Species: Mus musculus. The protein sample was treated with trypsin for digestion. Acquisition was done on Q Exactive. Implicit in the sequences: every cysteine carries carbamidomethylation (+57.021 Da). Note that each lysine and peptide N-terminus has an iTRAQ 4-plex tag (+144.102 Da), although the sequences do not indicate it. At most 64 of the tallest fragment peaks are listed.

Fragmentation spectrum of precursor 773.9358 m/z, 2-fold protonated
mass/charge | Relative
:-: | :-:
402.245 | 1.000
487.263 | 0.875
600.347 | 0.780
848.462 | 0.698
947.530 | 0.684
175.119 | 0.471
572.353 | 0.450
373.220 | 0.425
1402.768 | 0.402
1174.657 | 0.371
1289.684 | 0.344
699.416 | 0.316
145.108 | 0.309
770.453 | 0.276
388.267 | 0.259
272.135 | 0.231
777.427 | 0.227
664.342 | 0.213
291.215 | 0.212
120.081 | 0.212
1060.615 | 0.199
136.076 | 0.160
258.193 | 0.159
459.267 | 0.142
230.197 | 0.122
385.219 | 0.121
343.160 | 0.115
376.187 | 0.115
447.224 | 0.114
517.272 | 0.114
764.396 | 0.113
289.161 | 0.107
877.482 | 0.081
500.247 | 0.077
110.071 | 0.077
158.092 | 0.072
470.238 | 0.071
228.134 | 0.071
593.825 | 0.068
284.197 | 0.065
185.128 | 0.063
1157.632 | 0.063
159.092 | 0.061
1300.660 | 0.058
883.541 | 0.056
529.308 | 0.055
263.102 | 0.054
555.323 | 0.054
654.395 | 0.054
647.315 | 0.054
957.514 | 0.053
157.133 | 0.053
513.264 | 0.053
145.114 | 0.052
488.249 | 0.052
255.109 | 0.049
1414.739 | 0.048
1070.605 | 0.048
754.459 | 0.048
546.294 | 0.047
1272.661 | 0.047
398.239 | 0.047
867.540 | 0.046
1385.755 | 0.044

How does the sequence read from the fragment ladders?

With a charge of 2+, the precursor at m/z 773.9358 amounts to 1545.857 Da as a neutral molecule.

y ladder (C-terminus first), start = water + proton (19.018):
y1 175.119: +156.101 = R
y2 289.161: +114.042 = N
y3 402.245: +113.084 = L/I
y4 517.272: +115.027 = D
y5 664.342: +147.070 = F
y6 777.427: +113.085 = L/I
y7 848.462: +71.035 = A
y8 947.530: +99.068 = V
y9 1060.615: +113.085 = L/I
y10 1174.657: +114.042 = N
y11 1289.684: +115.027 = D
Spacing between the final y ion and MH+: 257.18 = L/I with the terminal +144.10

Series: b; read from: N-terminus; start: a proton (1.007):
b1 258.193: +257.186 = L/I with the terminal +144.10
b2 373.220: +115.027 = D
b3 487.263: +114.043 = N
b4 600.347: +113.084 = L/I
b5 699.416: +99.069 = V
b6 770.453: +71.037 = A
b7 883.541: +113.088 = L/I

Peptide match LDNLVAIFDINR; calc. mass 1545.864 Da. Telling L from I takes more than these masses.

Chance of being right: 99%
Marked peaks: y(1) = 175.119 | y(2) = 289.161 | y(3) = 402.245 | y(4) = 517.272 | y(5) = 664.342 | y(6) = 777.427 | y(7) = 848.462 | y(8) = 947.530 | y(9) = 1060.615 | y(10) = 1174.657 | y(11) = 1289.684 | b(1) = 258.193 | b(2) = 373.220 | b(3) = 487.263 | b(4) = 600.347 | b(5) = 699.416 | b(6) = 770.453 | b(7) = 883.541 | y(1)-NH3 = 158.092 | y(2)-NH3 = 272.135 | y(3)-NH3 = 385.219 | y(4)-NH3 = 500.247 | y(5)-NH3 = 647.315 | y(10)-NH3 = 1157.632 | y(11)-NH3 = 1272.661 | b(3)-NH3 = 470.238 | a(1) = 230.197 | a(3) = 459.267 | a(4) = 572.353 | int(AI-CO) = 157.133 | int(AI) = 185.128 | int(NL) = 228.134 | int(FD) = 263.102 | int(LVA) = 284.197 | int(DNL) = 343.160 | int(IFD) = 376.187 | int(NLVA) = 398.239 | int(AIFD) = 447.224 | F immonium = 120.081 | tag ion = 145.108